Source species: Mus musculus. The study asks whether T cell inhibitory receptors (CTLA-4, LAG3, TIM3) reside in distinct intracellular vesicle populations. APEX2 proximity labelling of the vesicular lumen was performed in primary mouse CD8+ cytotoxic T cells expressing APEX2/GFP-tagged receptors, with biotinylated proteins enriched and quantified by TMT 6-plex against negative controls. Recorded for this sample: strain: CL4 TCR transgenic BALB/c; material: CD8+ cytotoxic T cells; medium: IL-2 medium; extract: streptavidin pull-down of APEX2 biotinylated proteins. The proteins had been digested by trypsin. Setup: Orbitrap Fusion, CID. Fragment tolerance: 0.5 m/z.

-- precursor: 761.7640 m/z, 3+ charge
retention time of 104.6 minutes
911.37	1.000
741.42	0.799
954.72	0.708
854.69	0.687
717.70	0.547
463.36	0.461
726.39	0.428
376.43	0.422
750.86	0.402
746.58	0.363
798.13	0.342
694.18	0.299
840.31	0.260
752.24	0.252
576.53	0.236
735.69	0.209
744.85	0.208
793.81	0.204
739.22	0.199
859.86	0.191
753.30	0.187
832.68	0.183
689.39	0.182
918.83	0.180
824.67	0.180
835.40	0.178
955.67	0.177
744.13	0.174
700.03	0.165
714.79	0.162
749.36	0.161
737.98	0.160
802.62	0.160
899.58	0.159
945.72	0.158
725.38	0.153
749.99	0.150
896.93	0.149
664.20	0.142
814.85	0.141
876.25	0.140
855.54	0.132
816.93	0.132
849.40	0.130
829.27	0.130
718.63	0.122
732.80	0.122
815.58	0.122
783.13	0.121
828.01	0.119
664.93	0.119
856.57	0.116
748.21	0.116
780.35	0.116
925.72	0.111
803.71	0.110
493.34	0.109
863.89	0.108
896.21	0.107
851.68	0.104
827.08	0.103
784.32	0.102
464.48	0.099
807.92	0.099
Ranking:
1. (tmt)-SNHSAQDAVDNLLLLSK(tmt) (confidence 0.99)
Molecular formula: C93[13C]8H169N25[15N]2O32 | Monoisotopic mass: 2282.2636 Da | Cleavages seen: 6 of 16 | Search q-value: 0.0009 | Species: Mus musculus | Observed mass: 2282.270 Da
Interpreted peaks:
911.37	1.000 (b15^2+)
741.42	0.799 (b12^2+)
954.72	0.708 (b16^2+)
854.69	0.687 (b14^2+ or b6)
717.70	0.547 (?)
463.36	0.461 (y2)
726.39	0.428 (b5)
376.43	0.422 (y1)
750.86	0.402 (?)
746.58	0.363 (?)
798.13	0.342 (b13^2+)
694.18	0.299 (?)
840.31	0.260 (?)
752.24	0.252 (?)
576.53	0.236 (y3)
735.69	0.209 (?)
744.85	0.208 (?)
793.81	0.204 (?)
739.22	0.199 (?)
859.86	0.191 (?)
753.30	0.187 (?)
832.68	0.183 (?)
689.39	0.182 (y4)
918.83	0.180 (?)
824.67	0.180 (?)
835.40	0.178 (?)
955.67	0.177 (?)
744.13	0.174 (?)
700.03	0.165 (?)
714.79	0.162 (?)
749.36	0.161 (?)
737.98	0.160 (?)
802.62	0.160 (y5)
899.58	0.159 (?)
945.72	0.158 (?)
725.38	0.153 (?)
749.99	0.150 (?)
896.93	0.149 (?)
664.20	0.142 (?)
814.85	0.141 (?)
876.25	0.140 (?)
855.54	0.132 (?)
816.93	0.132 (?)
849.40	0.130 (?)
829.27	0.130 (?)
718.63	0.122 (?)
732.80	0.122 (?)
815.58	0.122 (?)
783.13	0.121 (?)
828.01	0.119 (?)
664.93	0.119 (?)
856.57	0.116 (?)
748.21	0.116 (?)
780.35	0.116 (?)
925.72	0.111 (?)
803.71	0.110 (?)
493.34	0.109 (?)
863.89	0.108 (?)
896.21	0.107 (?)
851.68	0.104 (?)
827.08	0.103 (?)
784.32	0.102 (?)
464.48	0.099 (y2 iso1)
807.92	0.099 (?)